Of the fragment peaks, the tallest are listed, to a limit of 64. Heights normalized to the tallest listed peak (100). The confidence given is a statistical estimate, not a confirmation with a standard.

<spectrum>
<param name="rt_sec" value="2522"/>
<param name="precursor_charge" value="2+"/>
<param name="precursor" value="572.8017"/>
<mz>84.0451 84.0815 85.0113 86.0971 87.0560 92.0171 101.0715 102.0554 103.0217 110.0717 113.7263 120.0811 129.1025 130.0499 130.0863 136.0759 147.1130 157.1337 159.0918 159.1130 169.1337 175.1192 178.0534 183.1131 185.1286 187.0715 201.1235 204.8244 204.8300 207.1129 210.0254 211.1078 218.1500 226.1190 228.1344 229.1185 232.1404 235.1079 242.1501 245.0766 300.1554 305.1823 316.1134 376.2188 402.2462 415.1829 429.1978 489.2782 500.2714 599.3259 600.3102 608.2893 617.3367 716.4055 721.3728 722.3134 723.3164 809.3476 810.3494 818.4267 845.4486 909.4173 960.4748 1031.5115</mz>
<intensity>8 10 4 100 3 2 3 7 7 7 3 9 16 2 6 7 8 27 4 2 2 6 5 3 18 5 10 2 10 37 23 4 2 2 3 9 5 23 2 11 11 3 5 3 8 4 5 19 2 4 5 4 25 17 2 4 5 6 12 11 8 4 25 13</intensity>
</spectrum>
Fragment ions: {"175.1192": "y1+", "232.1404": "y2+", "402.2462": "y4+", "489.2782": "y5+", "617.3367": "y6+", "716.4055": "y7+", "845.4486": "y8+", "960.4748": "y9+", "1031.5115": "y10+", "185.1286": "b2+", "300.1554": "b3+", "429.1978": "b4+", "599.3259": "y6-H2O+", "600.3102": "y6-NH3+", "157.1337": "a2+", "187.0715": "internal AD", "201.1235": "internal EV-CO", "211.1078": "internal EV-H2O", "228.1344": "internal VQ", "229.1185": "internal EV", "245.0766": "internal DE", "316.1134": "internal ADE", "415.1829": "internal ADEV", "84.0451": "immonium E-H2O", "86.0971": "immonium L/I", "101.0715": "immonium Q", "102.0554": "immonium E"}
Possible identities:
1) IADEVQSGLGR (confident, 99%)
Calculated monoisotopic mass: 1143.5884 Da | Explained intensity: 59% | Neutral mass: 1143.589 Da | Cleavage: one end was not made by the enzyme | Residues whose order the peaks leave open: G8-L9

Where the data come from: The peptides come from proteins digested with trypsin. Mass spectrometer used: Q Exactive.